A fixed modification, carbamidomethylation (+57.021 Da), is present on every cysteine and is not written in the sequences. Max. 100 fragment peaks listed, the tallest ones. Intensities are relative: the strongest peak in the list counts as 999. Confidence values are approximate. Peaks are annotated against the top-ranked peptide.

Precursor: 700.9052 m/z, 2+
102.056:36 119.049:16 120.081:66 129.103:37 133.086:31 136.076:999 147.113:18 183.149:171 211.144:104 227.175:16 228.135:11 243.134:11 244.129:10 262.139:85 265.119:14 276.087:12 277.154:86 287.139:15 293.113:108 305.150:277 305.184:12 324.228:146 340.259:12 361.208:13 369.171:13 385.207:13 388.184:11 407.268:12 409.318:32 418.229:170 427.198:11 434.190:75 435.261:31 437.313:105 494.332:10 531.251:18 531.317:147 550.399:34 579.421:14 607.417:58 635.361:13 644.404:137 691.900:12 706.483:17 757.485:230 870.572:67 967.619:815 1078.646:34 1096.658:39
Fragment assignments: 147.113 = y1, 262.139 = y2, 361.208 = y3, 418.229 = y4, 531.317 = y5, 644.404 = y6, 757.485 = y7, 870.572 = y8, 967.619 = y9, 1096.658 = y10, 305.150 = b2, 434.190 = b3, 531.251 = b4, 129.103 = y1-H2O, 244.129 = y2-H2O, 1078.646 = y10-H2O, 287.139 = b2-H2O, 277.154 = a2, 691.900 = p-H2O^2+, 183.149 = int. PI-CO, 211.144 = int. PI, 227.175 = int. IL, 265.119 = int. YE-CO, 293.113 = int. YE, 324.228 = int. PIL, 340.259 = int. ILL, 385.207 = int. LGVD, 437.313 = int. PILL, 550.399 = int. PILLL, 607.417 = int. PILLLG, 102.056 = Imm-E, 136.076 = Imm-Y
Putative IDs: {"(fo)-LYEPILLLGVDK": 0.85}
Mods: formylation on the N-terminus; Molecular formula: C67H109N13O19; Error: -0.3 ppm; Intensity explained: 93%; Bond coverage: 10 of 11; Protein's organism: Sordaria macrospora; Neutral mass: 1399.796 Da

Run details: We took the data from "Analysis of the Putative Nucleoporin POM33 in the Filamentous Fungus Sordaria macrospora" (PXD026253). The sample was taken from Sordaria macrospora. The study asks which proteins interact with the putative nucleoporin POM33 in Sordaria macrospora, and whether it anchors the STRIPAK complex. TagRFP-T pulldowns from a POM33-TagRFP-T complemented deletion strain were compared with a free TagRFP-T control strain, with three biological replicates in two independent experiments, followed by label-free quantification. Conditions of this sample: material: mycelium; medium: biomalt maize medium (BMM), liquid; time: 3 days growth; extract: anti-TagRFP-T pulldown, in-gel tryptic digest. The digestion used trypsin. Mass spectrometer used: Q Exactive HF. Multiply charged fragments may be listed at their singly charged m/z, since the data were charge-deconvoluted.